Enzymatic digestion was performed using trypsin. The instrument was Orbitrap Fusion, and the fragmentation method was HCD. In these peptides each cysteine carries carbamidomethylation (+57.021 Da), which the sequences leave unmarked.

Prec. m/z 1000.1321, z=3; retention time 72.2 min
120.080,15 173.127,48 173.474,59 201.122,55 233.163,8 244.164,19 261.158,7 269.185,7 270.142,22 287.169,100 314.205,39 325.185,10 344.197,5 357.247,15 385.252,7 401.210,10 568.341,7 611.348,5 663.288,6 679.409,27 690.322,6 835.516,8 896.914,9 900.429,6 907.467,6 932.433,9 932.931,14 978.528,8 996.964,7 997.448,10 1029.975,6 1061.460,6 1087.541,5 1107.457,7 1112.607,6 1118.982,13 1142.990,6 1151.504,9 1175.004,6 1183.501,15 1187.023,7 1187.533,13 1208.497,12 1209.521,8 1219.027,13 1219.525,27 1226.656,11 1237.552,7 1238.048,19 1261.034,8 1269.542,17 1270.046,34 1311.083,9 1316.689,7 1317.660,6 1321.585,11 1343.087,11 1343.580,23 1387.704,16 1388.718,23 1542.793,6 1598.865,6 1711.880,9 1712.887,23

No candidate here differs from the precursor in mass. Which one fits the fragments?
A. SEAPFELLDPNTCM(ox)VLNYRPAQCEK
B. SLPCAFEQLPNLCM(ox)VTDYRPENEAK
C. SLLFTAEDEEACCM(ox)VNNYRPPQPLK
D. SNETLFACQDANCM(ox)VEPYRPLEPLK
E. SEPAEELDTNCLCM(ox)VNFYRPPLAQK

Candidate C, SLLFTAEDEEACCM(ox)VNNYRPPQPLK.

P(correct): 99%
Matched peaks: 120.08: imm F; 173.13: a2+; 201.12: b2+; 314.21: b3+; 357.25: y3+; 679.41: y6+; 835.52: y7+; 896.91: y14++; 900.43: y15-CH4SO++; 932.43: y15++; 932.93: y15++ iso1; 996.96: y16++; 1061.46: y17++; 1112.61: y9+; 1118.98: y18++; 1151.50: y19-CH4SO++; 1175.00: y19-NH3++; 1183.50: y19++; 1187.02: y20-CH4SO++; 1187.53: y20-CH4SO++ iso1; 1219.03: y20++; 1219.53: y20++ iso1; 1226.66: y10+; 1237.55: y21-CH4SO++; 1238.05: y21-CH4SO++ iso1; 1261.03: y21-NH3++; 1269.54: y21++; 1270.05: y21++ iso1; 1311.08: y22-CH4SO++; 1321.59: b22++; 1343.09: y22++; 1343.58: y22++ iso1